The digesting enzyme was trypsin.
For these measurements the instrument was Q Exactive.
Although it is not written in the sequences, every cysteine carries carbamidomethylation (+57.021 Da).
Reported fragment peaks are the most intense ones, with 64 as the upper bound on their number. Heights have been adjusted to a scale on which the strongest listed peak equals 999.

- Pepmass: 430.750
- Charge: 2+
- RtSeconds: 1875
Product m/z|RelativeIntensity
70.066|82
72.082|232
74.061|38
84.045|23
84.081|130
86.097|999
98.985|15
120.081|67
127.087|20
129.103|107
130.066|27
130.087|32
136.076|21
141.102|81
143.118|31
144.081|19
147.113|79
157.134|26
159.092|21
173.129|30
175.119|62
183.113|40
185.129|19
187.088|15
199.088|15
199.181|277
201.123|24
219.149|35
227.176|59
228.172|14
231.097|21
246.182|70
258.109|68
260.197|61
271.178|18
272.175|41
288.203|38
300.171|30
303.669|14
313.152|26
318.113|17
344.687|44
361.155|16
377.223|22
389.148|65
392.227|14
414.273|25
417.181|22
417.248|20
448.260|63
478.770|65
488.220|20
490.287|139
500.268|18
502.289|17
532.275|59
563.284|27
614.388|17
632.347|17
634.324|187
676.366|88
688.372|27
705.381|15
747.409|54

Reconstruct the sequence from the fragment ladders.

Precursor m/z 430.750, charge 2+, neutral mass 859.485 Da.

y ladder, starting at 19.018 for water plus a proton, read from the C-terminus:
y1 147.113: +128.095 = K
y2 246.182: +99.069 = V
y3 377.223: +131.041 = M
y4 448.260: +71.037 = A
y5 563.284: +115.024 = D
y6 634.324: +71.040 = A
y7 747.409: +113.085 = L/I
The last y ion falls 113.08 short of MH+, which corresponds to L/I

So the match is LLADAMVK, and its mass works out to 859.484 Da. The steps do not tell L from I, so the letters chosen there are not shown by the ladders.

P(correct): 99%
Fragment annotation: 72.082 = immonium V; 84.081 = immonium K-17; 86.097 = immonium L/I; 129.103 = y1-18; 130.087 = y1-17; 147.113 = y1; 157.134 = int(LA-28); 185.129 = int(LA); 199.181 = a2; 227.176 = b2; 228.172 = y2-18; 246.182 = y2; 258.109 = int(ADA); 318.113 = int(DAM); 377.223 = y3; 389.148 = int(ADAM); 417.181 = int(DAMV); 448.260 = y4; 563.284 = y5; 634.324 = y6; 747.409 = y7